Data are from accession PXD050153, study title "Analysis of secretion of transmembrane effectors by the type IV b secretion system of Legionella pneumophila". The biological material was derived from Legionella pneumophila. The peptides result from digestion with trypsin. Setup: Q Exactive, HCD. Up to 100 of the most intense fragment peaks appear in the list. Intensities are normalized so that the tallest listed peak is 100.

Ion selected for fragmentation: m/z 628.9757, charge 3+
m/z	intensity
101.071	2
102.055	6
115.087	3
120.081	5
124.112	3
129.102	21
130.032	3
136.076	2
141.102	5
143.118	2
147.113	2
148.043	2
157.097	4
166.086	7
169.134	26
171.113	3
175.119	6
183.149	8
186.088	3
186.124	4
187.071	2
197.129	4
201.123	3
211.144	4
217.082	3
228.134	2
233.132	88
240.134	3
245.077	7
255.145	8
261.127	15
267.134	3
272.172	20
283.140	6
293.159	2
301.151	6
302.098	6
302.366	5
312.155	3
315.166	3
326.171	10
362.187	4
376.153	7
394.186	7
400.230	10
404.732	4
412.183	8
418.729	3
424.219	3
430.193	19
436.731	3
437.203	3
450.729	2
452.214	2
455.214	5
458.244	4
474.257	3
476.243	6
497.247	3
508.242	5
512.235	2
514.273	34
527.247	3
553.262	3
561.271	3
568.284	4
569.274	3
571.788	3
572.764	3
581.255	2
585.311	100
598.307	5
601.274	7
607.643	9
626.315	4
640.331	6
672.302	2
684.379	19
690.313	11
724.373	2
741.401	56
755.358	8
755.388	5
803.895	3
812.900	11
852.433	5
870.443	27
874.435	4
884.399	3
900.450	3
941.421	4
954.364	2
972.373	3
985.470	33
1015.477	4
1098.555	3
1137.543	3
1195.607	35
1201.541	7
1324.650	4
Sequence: M(+15.99)IDGKEPLDEGVANQPR
How sure: very strong, 99%
Runners-up: -
Modifications: oxidation on M1 | Chemical formula: C78H129N23O29S | Theoretical neutral mass: 1883.9047 Da | Bond coverage: 14 of 16 | Order not shown by the fragments: M1-I2, G4-K5
Peak assignments:
mz,ion
585.31,y5+
233.13,a2+
741.40,y7+
1195.61,y11+
514.27,y4+
985.47,y9+
870.44,y8+
129.10,internal GV-CO
272.17,y2+
430.19,internal DGKE
684.38,y6+
261.13,b2+
690.31,b6+
812.90,y15++
400.23,y3+
326.17,internal PLD
607.64,prec-CH4SO+++
183.15,internal PL-CO
255.15,y2-NH3+
1201.54,b11+
394.19,b7++
601.27,b11++
376.15,b3+
245.08,internal DE
302.10,internal DEG
301.15,internal DGK
102.06,immonium E
175.12,y1+
852.43,y8-H2O+
598.31,y11++
455.21,internal EPLD
508.24,b9++
755.39,y14++
1324.65,y12+
211.14,internal PL
626.32,b6-CH4SO+
1015.48,b9+
568.28,y5-NH3+
186.12,internal GK
197.13,b2-CH4SO+
157.10,internal GV
900.45,b8+
312.16,b3-CH4SO+
803.90,y15-H2O++
1098.56,y10+
572.76,b10++
315.17,internal GKE
497.25,y4-NH3+
561.27,b5+
186.09,internal AN
217.08,internal DE-CO
171.11,internal VA
1137.54,b11-CH4SO+
101.07,immonium Q
228.13,internal GVA
672.30,b6-H2O+
512.24,internal PLDEG
450.73,b8++
293.16,y5++
187.07,internal EG
724.37,y7-NH3+
143.12,internal VA-CO